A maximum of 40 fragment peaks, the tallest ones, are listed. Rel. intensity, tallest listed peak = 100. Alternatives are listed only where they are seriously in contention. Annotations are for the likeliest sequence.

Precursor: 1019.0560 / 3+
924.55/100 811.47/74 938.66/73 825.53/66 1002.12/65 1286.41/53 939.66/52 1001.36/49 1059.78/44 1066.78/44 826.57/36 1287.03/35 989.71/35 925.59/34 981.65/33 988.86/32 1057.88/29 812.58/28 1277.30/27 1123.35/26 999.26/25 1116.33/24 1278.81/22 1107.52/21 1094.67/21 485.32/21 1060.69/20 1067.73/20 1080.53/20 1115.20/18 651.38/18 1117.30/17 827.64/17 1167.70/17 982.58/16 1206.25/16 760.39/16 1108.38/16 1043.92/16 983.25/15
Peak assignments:
651.38	y5
825.53	y6
938.66	y7
1094.67	y9
988.86	y17^2
1206.25	y20^2
1286.41	y21^2
485.32	b5
760.39	b7
1080.53	b9
981.65	b17^2
1059.78	b19^2
1116.33	b20^2
1277.30	y21-H2O^2
826.57	y6 13C
939.66	y7 13C
Plausible peptides:
  VNDGVC(cam)DC(cam)C(cam)DGTDEYNSGVIC(pam)ENTC(cam)K	weak

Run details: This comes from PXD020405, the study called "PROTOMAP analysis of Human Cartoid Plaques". Species sampled: Homo sapiens. Sample conditions: material: carotid atherosclerotic plaque tissue; clinical group: carotid atherosclerosis; method: SDS-PAGE in-gel tryptic digest, label-free LC-MS/MS; fraction: gel band 6. Peptides were generated by digestion with trypsin. The fragments were produced by CID. Low-resolution MS/MS; allow 0.5 m/z on fragment masses.